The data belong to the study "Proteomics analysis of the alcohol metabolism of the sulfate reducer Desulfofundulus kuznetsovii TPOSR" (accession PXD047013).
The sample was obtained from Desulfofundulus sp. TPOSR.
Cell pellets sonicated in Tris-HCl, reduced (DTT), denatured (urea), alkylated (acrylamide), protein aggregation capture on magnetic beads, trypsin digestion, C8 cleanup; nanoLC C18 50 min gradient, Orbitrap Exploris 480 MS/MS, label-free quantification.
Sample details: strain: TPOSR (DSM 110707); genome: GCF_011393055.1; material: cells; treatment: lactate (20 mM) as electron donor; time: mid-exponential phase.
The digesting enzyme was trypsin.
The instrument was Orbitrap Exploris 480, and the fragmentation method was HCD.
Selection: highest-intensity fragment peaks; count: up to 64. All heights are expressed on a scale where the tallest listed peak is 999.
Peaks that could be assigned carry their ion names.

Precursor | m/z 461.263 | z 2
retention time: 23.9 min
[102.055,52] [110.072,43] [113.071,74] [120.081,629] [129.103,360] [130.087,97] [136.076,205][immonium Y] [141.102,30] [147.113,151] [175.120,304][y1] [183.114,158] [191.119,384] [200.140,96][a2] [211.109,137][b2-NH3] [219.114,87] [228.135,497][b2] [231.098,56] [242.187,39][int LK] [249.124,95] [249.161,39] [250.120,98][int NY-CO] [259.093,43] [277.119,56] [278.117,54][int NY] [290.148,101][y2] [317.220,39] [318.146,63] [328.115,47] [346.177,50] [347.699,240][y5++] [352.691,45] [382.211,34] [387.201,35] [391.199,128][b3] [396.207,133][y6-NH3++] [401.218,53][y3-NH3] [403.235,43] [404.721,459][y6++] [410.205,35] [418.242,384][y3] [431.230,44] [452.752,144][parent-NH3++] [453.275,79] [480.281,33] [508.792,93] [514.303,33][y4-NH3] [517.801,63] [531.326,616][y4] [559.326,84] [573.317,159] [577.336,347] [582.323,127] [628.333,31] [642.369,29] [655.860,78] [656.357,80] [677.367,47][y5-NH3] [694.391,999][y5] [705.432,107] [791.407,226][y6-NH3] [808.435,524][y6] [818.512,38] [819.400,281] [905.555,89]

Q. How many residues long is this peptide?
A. A total of 7 residues.

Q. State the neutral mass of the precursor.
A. Neutral mass = 2 × (m/z − 1.00728) = 920.511 Da.

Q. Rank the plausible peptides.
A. LNYLKDR
How sure: confident
Alternative assignments: n/a

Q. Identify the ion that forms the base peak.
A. Ion: y5. m/z: 694.391. Corresponds to the last 5 residues (YLKDR), charge 1+.

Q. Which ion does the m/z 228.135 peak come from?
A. The ion observed at m/z 228.135 is b2. It represents the first 2 residues (LN), charge 1+.

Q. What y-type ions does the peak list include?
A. y1, y2, y3, y4, y5 and y6.

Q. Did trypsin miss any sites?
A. 1 in total, after K5.